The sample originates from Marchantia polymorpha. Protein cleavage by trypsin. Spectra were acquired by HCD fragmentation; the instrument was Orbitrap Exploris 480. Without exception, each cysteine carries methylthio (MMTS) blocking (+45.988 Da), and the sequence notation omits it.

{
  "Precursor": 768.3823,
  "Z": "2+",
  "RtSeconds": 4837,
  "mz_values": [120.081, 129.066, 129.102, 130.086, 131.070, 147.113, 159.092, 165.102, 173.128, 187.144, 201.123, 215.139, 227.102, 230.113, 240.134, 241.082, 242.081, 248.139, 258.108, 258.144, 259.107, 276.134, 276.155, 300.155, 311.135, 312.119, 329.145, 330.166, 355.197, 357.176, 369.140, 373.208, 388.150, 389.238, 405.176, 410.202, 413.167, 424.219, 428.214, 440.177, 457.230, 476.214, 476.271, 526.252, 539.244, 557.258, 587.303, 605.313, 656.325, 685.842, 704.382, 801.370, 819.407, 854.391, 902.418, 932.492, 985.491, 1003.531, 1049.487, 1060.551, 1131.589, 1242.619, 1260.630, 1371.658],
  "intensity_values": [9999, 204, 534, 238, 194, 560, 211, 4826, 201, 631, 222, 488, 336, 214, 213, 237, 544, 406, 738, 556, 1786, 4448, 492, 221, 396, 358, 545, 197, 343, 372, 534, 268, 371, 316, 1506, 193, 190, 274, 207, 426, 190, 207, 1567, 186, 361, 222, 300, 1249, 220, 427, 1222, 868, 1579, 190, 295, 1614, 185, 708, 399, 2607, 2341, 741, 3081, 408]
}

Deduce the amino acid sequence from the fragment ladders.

Precursor neutral mass is 1534.750 Da (m/z 768.3823, charge state 2+).

y series, reading in from the C-terminus, initial value water plus a proton (19.018):
y1 147.113: +128.095 = K
y2 276.155: +129.042 = E
y3 389.238: +113.083 = L/I
y4 476.271: +87.033 = S
y5 605.313: +129.042 = E
y6 704.382: +99.069 = V
y7 819.407: +115.025 = D
y8 932.492: +113.085 = L/I
y9 1003.531: +71.039 = A
y10 1060.551: +57.020 = G
y11 1131.589: +71.038 = A
How far from the last y ion to MH+? 404.17 = unidentified residues

b ladder (N-terminus first), start = proton (1.007):
b2 276.134: +275.127 = tentatively F + Q, or K + M(+15.99), order unknown
b3 405.176: +129.042 = E
b4 476.214: +71.038 = A

Result: <gap 275.127>EAGALDVESLEK, incomplete where a mass is shown. I and L are not distinguished.

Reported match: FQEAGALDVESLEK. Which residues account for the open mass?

275.127 Da is FQ, whose residues add up to 275.127.
Peptide mass: 1534.752 Da (calculated).

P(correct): 99%
Fragment ions: imm. F = 120.081, int AG = 129.066, y1-H2O = 129.102, y1-NH3 = 130.086, y1 = 147.113, int SL-CO = 173.128, int SL = 201.123, int QE-CO = 230.113, a2 = 248.139, int QE = 258.108, y2-H2O = 258.144, b2-NH3 = 259.107, b2 = 276.134, y2 = 276.155, int ALD = 300.155, int QEA-H2O = 311.135, int QEA = 329.145, int ESL = 330.166, int GALD = 357.176, b3-NH3 = 388.150, y3 = 389.238, b3 = 405.176, int LDVE = 457.230, b4 = 476.214, y4 = 476.271, y5-H2O = 587.303, y5 = 605.313, y13-H2O^2 = 685.842, y6 = 704.382, y7 = 819.407, y8 = 932.492, y9 = 1003.531, y10 = 1060.551, y11 = 1131.589